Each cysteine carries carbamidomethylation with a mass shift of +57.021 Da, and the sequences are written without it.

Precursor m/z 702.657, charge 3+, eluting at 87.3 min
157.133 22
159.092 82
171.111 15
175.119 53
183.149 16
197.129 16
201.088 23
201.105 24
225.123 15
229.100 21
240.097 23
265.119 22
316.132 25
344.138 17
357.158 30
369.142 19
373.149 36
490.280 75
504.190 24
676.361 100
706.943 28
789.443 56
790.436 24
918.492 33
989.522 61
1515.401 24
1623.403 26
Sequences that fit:
1) WEGMPMQEQAELWMALR, probability 0.99
Mods: none
Chemical formula: C93H140N24O26S3
Monoisotopic mass: 2104.9533 Da
Matched intensity: 71%
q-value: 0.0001
Species: Madurella mycetomatis
Measured neutral mass: 2104.949 Da
Matched peaks: 159.092 is imm W | 175.119 is y1 | 201.088 is int AE | 201.105 is int MP-CO | 229.100 is int MP | 316.132 is b2 | 357.158 is int PMQ | 373.149 is b3 | 490.280 is y4 | 504.190 is b4 | 676.361 is y5 | 789.443 is y6 | 918.492 is y7 | 989.522 is y8

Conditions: Derived from Madurella mycetomatis. Sample conditions: strain: MM55; material: mycelia; treatment: iron limitation; time: 7 days; medium: iron-deplete yeast nitrogen base with glucose and glutamine, pH 6.5; extract: SDS lysate, FASP tryptic digest. Digestion: trypsin. Which instrument and fragmentation? Q Exactive and HCD.